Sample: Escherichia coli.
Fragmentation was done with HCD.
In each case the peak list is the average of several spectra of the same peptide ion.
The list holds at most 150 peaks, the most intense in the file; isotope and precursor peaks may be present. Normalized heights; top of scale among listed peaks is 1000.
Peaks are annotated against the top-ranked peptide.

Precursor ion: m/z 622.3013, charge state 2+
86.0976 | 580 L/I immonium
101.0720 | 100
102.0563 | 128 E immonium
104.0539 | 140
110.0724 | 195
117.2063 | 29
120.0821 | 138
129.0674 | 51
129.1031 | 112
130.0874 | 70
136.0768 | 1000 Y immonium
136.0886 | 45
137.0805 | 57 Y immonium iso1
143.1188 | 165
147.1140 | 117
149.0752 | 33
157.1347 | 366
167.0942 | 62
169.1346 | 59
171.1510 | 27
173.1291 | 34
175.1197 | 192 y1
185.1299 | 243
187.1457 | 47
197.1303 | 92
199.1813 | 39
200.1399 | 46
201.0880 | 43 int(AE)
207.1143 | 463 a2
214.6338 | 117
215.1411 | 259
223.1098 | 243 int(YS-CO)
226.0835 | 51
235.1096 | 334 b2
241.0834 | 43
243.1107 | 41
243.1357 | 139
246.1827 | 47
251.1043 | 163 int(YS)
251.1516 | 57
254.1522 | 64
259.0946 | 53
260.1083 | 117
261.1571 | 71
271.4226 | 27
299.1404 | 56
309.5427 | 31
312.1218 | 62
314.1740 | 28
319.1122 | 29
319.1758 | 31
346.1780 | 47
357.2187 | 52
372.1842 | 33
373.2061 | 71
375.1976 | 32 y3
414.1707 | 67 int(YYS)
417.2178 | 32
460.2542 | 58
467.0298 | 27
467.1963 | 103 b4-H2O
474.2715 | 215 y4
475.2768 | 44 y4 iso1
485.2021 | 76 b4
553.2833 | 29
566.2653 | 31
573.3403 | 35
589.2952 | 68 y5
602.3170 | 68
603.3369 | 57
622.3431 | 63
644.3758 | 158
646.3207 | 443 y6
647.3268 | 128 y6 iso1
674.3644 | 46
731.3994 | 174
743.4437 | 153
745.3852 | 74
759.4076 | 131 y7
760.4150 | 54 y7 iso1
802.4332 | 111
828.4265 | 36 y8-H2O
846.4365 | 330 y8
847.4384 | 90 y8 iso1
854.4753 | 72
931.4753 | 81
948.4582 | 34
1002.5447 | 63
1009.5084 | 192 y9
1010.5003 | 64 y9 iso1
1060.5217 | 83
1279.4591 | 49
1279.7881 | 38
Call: AYYSIGDVAER, near certain
Calculated monoisotopic mass: 1242.5881 Da
Species: Escherichia coli
Residues whose order the peaks leave open: A1-Y2, A9-E10